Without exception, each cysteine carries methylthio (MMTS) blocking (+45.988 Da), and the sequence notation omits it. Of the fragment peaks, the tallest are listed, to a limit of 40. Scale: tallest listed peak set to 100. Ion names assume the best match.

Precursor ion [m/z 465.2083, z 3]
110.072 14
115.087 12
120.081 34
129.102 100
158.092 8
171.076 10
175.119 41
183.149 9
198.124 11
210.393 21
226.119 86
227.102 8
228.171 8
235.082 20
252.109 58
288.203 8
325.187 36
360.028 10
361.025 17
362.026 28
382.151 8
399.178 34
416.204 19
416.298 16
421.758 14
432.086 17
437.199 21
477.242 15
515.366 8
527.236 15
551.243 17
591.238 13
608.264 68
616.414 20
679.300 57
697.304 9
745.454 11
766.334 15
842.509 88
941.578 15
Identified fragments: y1 +R at 175.119; y2 +L at 288.203; y3 +C at 437.199; y4 +N at 551.243; y5 +G at 608.264; y6 +A at 679.300; y7 +S at 766.334; b2 +NH at 252.109; b3 +F at 399.178; b4 +Q at 527.236; y1-NH3 at 158.092; y5-NH3 at 591.238; b2-NH3 at 235.082; b3-NH3 at 382.151; b6-H2O at 697.304; Imm-H at 110.072; Imm-F at 120.081
Best match: NHFQTSAGNCLR
Reliability: very strong, 99%
Molecular formula: C56H88N20O18S2
Monoisotopic mass: 1392.6027 Da
Error: +0.3 ppm
Explained intensity: 43%
Cleavages seen: 10 of 11
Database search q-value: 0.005
Source protein: Small ribosomal subunit protein eS19 (rps-19, O18650)
Observed mass: 1392.603 Da
Specificity: one end was not made by the enzyme
Residues whose order the peaks leave open: N1-H2

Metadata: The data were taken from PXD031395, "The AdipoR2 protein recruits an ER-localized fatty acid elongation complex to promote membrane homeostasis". The study's record names Caenorhabditis elegans and Homo sapiens. Recorded for this sample: material: whole worms; genotype: HA::PAQR-2 (endogenous tag); extract: anti-HA immunoprecipitate; method: Q Exactive HF, HCD. Enzymatic digestion was performed using trypsin. Fragmentation by HCD.